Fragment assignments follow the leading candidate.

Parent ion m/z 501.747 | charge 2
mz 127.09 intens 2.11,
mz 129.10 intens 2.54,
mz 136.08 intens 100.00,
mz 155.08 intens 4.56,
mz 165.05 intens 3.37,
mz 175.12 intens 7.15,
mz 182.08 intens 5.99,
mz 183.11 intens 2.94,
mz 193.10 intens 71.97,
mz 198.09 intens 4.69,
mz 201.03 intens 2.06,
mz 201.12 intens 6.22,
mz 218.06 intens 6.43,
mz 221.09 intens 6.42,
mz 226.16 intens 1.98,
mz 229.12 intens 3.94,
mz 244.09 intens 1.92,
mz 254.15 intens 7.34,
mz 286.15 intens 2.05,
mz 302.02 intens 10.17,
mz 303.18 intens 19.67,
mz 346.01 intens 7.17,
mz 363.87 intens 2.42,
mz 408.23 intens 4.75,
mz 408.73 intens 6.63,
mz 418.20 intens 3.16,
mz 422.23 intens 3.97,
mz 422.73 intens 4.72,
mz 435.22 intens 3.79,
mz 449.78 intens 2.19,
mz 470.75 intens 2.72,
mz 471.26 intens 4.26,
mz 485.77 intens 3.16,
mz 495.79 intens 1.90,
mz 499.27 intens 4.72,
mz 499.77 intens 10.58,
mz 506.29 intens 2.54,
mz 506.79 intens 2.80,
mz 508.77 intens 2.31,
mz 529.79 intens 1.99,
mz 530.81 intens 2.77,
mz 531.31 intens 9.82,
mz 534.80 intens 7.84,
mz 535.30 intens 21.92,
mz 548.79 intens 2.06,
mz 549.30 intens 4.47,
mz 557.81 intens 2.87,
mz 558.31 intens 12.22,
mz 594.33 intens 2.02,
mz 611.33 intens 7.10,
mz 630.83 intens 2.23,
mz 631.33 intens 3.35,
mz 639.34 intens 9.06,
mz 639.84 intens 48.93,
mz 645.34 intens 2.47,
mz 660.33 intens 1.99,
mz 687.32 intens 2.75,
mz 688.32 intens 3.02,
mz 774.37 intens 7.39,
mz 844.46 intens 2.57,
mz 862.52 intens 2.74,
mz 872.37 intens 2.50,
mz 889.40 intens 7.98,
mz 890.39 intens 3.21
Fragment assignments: y_2+ (303.18); y_7+ (889.40); y_6+ (774.37); y_1+ (175.12); a_2+ (201.12); b_2+ (229.12); y_3+ (418.20); y_7-NH3+ (872.37); y_2-NH3+ (286.15); y_5+ (660.33)
Leading candidate: IDNEIDQR
Est. probability: 0.90
Modifications: none
Calculated monoisotopic mass: 1001.4778 Da
Backbone bonds with an ion: 6 of 7
From protein: Dynein heavy chain, cytoplasmic (PTSG_05192, F2UAS2)
Position in protein: 4186-4193
Neutral mass: 1001.479 Da
Order not shown by the fragments: E4-I5

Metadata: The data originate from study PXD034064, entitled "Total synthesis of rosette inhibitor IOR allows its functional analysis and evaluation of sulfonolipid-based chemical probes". The sample was digested using trypsin.